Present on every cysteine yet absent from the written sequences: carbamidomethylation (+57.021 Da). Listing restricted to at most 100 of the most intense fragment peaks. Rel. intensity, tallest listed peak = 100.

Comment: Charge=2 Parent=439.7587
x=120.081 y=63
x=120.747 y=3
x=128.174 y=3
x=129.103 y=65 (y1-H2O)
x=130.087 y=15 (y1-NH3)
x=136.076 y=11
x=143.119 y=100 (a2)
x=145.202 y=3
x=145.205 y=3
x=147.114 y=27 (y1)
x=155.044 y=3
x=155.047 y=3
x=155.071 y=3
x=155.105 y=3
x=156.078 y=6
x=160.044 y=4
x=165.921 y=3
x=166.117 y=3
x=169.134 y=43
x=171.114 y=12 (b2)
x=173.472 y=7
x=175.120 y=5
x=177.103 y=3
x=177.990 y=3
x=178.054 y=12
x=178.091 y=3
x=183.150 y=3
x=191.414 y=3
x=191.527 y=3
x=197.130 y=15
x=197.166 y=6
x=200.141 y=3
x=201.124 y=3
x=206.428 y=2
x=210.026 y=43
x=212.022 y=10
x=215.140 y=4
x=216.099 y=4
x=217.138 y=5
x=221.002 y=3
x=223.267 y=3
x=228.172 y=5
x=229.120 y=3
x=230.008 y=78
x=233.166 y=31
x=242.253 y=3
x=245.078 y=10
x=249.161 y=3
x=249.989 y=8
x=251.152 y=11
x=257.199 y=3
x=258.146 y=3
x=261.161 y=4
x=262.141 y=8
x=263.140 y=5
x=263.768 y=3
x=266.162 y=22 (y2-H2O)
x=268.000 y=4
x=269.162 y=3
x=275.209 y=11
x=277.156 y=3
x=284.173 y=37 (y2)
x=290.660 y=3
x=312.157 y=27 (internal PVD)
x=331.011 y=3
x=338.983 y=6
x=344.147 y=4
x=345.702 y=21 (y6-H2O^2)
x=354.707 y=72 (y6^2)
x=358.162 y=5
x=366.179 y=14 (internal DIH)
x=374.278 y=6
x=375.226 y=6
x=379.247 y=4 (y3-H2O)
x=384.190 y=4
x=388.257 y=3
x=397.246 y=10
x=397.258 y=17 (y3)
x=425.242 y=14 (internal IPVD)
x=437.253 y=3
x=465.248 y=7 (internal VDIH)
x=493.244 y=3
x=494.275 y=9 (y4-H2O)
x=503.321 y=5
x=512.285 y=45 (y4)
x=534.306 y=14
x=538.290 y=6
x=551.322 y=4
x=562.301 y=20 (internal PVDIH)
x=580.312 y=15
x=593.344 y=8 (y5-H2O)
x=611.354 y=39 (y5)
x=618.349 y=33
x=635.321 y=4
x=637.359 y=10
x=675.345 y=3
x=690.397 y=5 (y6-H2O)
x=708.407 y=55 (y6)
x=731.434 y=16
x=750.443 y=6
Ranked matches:
1. GIPVDIHK	0.99
Formula: C40H67N11O11
Theoretical neutral mass: 877.5022 Da
Mass error: +0.8 ppm
Bonds covered: 6 of 7
Precursor neutral mass: 877.503 Da

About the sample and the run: Biological source: Candidatus Kuenenia stuttgartensis. Sample conditions: run type: fraction series; strain: CSTR1; material: cell extract; extract: size exclusion fraction F3 (0.5 mL); fraction: F3. The peptides come from proteins digested with trypsin. MS2 spectra: HCD, acquired on Orbitrap Fusion.